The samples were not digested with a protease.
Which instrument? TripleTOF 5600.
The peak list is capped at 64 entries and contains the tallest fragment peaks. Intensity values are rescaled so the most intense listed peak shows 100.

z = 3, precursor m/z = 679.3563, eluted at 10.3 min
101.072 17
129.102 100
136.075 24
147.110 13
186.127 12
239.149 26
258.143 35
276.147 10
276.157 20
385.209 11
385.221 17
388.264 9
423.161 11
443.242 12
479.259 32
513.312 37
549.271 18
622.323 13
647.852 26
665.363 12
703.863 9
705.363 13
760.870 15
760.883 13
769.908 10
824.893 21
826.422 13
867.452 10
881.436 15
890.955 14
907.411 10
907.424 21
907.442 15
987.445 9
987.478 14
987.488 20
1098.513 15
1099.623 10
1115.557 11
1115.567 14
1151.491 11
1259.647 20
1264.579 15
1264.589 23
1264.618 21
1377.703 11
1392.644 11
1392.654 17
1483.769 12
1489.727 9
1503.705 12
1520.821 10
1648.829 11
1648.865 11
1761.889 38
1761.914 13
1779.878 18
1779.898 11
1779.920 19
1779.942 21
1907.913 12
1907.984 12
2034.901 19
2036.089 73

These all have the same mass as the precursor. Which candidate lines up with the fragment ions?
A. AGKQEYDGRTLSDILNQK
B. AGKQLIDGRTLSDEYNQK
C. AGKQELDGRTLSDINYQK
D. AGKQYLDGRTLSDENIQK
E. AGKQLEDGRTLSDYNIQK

Candidate E. Matched b and y fragment ions: 7 for A, 8 for B, 11 for C, 10 for D and 14 for E.

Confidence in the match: 99%
Peak identities:
- 101.072: a(2)
- 129.102: y(1)-H2O
- 136.075: imm(Y)
- 147.110: y(1)
- 239.149: b(3)-H2O
- 258.143: y(2)-NH3
- 385.221: b(4)
- 388.264: y(3)
- 647.852: y(11) 2+
- 665.363: y(5)
- 705.363: y(12) 2+
- 760.870: y(13)-H2O 2+
- 824.893: b(15) 2+
- 826.422: y(14) 2+
- 867.452: y(7)
- 881.436: b(16) 2+
- 1392.654: y(12)-NH3
- 1648.829: b(15)
- 1761.889: b(16)
- 1779.878: y(15)
- 1907.984: y(16)